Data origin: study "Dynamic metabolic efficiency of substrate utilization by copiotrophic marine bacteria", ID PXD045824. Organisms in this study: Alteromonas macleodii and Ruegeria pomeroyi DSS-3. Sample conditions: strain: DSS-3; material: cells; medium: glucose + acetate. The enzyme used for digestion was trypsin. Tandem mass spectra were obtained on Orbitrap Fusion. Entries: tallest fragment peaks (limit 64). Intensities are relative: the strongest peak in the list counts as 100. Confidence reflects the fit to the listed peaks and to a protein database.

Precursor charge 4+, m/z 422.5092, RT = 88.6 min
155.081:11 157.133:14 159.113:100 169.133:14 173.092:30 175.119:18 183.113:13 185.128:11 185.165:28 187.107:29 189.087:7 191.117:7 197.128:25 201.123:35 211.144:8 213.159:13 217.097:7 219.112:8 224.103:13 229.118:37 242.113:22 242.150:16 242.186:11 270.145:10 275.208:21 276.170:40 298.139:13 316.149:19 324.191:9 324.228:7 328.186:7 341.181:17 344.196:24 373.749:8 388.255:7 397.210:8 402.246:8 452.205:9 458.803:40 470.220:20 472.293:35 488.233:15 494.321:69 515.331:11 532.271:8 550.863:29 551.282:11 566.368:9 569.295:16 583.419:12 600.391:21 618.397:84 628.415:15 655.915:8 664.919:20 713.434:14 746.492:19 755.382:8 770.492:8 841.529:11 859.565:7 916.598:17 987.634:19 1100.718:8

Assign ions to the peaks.
155.081 b2-H2O, 157.133 internal-LA-CO, 159.113 internal-SV-CO, 169.133 internal-PV-CO, 173.092 b2, 185.128 internal-LA, 185.165 internal-VL-CO, 187.107 internal-SV, 189.087 internal-TS, 197.128 internal-PV, 201.123 internal-VE-CO, 213.159 internal-VL, 229.118 internal-VE, 242.113 b3-H2O, 242.150 internal-LAG, 242.186 internal-LK, 275.208 y2, 276.170 internal-FK, 298.139 internal-SVE-H2O, 316.149 internal-SVE, 328.186 internal-VEV, 341.181 b4-H2O, 344.196 internal-PVF, 373.749 y6++, 458.803 y8++, 470.220 b5-H2O, 472.293 internal-KPVF, 488.233 b5, 494.321 y9++, 550.863 y10++, 569.295 b6-H2O, 600.391 y11++, 618.397 y5, 655.915 y12-H2O++, 664.919 y12++, 746.492 y6, 916.598 y8, 987.634 y9, 1100.718 y10

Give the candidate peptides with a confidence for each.
ATSVEVLAGLKPVFKK
Confidence: high, 99%
Alternatives: none close

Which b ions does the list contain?
b2 and b5.

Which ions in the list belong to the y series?
y2, y5, y6, y8, y9, y10, y11 and y12.